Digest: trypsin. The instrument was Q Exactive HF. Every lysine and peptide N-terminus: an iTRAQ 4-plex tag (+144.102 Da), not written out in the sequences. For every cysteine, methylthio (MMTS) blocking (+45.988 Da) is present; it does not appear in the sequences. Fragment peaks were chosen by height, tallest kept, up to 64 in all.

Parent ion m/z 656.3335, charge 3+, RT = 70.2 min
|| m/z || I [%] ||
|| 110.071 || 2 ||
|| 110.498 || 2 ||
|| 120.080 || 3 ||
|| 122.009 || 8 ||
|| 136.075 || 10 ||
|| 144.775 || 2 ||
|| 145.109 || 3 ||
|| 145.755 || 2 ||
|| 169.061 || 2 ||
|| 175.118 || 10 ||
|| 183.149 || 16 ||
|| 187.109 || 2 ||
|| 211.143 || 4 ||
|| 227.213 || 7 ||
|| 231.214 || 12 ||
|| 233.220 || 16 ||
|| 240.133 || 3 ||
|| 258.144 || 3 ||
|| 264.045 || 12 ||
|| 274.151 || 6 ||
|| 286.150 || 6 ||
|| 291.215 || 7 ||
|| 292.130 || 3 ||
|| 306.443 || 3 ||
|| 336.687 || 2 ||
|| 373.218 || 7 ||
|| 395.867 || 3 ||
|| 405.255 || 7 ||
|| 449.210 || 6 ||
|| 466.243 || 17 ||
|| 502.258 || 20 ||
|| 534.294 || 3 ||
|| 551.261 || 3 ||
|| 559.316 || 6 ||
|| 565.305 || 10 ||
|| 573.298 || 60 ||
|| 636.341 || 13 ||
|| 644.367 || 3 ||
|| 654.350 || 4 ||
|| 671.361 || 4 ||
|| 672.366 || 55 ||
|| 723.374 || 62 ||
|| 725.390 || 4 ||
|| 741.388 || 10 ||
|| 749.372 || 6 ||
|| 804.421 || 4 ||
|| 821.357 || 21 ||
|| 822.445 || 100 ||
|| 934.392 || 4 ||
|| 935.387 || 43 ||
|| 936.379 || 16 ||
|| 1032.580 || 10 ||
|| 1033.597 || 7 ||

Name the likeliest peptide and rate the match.
EVEAVCNPIVSAVYQR [secure]

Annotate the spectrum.
175.118: y1
466.243: y3
565.305: y4
636.341: y5
723.374: y6
822.445: y7
1032.580: y9
274.151: b1
373.218: b2
502.258: b3
573.298: b4
672.366: b5
821.357: b6
286.150: y2-NH3
449.210: y3-NH3
654.350: b5-H2O
644.367: a5
183.149: PI-CO internal
187.109: VS internal
211.143: PI internal
240.133: VSA-H2O internal
258.144: VSA internal
264.045: CN internal
292.130: YQ internal
136.075: immonium Y
145.109: tag ion

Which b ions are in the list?
b1, b2, b3, b4, b5 and b6.